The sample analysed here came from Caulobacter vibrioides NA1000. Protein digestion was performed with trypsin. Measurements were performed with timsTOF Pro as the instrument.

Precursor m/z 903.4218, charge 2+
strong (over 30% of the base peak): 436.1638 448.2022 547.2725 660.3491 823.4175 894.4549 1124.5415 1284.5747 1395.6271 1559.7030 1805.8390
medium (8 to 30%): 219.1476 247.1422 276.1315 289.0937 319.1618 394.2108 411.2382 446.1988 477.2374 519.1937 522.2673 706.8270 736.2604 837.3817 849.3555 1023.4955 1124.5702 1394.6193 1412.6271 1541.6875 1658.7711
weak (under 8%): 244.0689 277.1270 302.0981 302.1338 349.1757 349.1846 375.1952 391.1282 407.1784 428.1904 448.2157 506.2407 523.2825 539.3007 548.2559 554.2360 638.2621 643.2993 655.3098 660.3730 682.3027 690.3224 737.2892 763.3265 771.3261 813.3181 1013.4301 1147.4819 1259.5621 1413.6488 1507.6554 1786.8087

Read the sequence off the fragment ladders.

The precursor sits at m/z 903.4218 with charge 2+, so the neutral mass is 1804.829 Da.

y ions, from the C-terminus, starting at water plus a proton (19.018):
y ion 319.1618: +300.1440 = a gap, not read here
y ion 448.2022: +129.0404 = E
y ion 547.2725: +99.0703 = V
y ion 660.3491: +113.0766 = L/I
y ion 823.4175: +163.0684 = Y
y ion 894.4549: +71.0374 = A
y ion 1023.4955: +129.0406 = E
y ion 1124.5415: +101.0460 = T
y ion 1284.5747: +160.0332 = C(+57.02)
y ion 1412.6271: +128.0524 = Q
y ion 1559.7030: +147.0759 = F
y ion 1658.7711: +99.0681 = V
Subtract the last y ion from the whole peptide (MH+): 147.07 = F

b series | from N-terminus | start H+ (1.007):
b2 247.1422: +246.1349 = a gap that may be F + V (this step gives no order)
b3 394.2108: +147.0686 = F
b4 522.2673: +128.0565 = Q
b5 682.3027: +160.0354 = C(+57.02)
b ion 1259.5621: +577.2594 = a gap, not read here

These singly charged ions give only part of the sequence: FVFQC[+57.0215]TEAYLVE<gap 300.1440>. L = Leu or Ile.

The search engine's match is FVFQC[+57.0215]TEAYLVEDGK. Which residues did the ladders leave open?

DGK weighs 300.143, for the gap of 300.1440.
Its calculated mass is 1804.834 Da, and the precursor gives 1804.829.

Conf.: near certain, 99%
Interpreted peaks:
| m/z | ion |
|---|---|
| 1805.84 | precursor |
| 1559.70 | y13 |
| 448.20 | y4 |
| 894.45 | y8 |
| 547.27 | y5 |
| 1124.54 | y10 |
| 1284.57 | y11 |
| 823.42 | y7 |
| 660.35 | y6 |
| 1395.63 | y12-NH3 |
| 436.16 | int FQC[+57.0215] |
| 394.21 | b3 |
| 319.16 | y3 |
| 1412.63 | y12 |
| 1541.69 | y13-H2O |
| 522.27 | b4 |
| 276.13 | int FQ |
| 247.14 | b2 |
| 1023.50 | y9 |
| 219.15 | a2 |
| 289.09 | int QC[+57.0215] |
| 706.83 | y12²⁺ |
| 1658.77 | y14 |
| 1394.62 | y12-H2O |
| 1259.56 | b10 |
| 391.13 | int C[+57.0215]TE |
| 302.10 | int EDG |
| 682.30 | b5 |
| 302.13 | y3-NH3 |